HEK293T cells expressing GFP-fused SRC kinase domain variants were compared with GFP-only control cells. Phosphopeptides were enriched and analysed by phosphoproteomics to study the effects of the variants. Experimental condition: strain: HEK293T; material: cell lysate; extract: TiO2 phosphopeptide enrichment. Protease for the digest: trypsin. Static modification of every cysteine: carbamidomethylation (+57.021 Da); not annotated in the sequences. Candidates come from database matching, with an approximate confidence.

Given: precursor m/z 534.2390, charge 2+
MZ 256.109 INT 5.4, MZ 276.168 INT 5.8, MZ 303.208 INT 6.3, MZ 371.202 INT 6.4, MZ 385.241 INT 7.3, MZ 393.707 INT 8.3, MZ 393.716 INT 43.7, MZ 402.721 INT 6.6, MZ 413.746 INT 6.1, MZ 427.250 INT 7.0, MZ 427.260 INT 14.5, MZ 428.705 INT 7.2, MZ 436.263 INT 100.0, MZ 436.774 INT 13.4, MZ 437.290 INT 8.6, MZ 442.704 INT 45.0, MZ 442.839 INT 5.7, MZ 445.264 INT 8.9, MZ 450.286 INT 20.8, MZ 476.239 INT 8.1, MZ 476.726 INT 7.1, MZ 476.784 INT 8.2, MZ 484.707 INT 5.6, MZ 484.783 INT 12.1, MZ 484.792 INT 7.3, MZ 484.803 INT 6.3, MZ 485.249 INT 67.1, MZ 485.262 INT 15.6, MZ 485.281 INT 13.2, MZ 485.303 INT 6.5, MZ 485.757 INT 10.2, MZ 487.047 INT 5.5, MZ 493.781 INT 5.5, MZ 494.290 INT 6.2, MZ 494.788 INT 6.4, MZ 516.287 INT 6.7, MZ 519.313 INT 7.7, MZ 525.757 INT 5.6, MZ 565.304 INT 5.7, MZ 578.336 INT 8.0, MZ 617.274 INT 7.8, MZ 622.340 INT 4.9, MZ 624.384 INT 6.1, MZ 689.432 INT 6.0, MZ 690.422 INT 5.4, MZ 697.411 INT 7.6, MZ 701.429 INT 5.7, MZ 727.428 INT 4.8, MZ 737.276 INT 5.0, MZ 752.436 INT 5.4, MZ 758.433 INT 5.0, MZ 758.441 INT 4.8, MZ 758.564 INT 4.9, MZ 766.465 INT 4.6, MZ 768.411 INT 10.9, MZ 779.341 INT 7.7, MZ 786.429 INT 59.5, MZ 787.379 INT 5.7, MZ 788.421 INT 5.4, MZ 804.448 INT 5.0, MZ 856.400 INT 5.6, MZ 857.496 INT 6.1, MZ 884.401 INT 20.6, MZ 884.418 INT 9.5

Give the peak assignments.
* 303.208 = y2+
* 428.705 = y7-H3PO4++
* 450.286 = y3+
* 485.249 = parent-H3PO4++
* 519.313 = y4-H3PO4+
* 617.274 = y4+
* 787.379 = y6+
* 856.400 = y7-H3PO4+

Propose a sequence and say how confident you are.
LS(+79.97)GLS(+79.97)FKR (prob. 99%)

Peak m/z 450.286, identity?
The ion observed at m/z 450.286 is y3+. It represents the last 3 residues (FKR), charge 1+.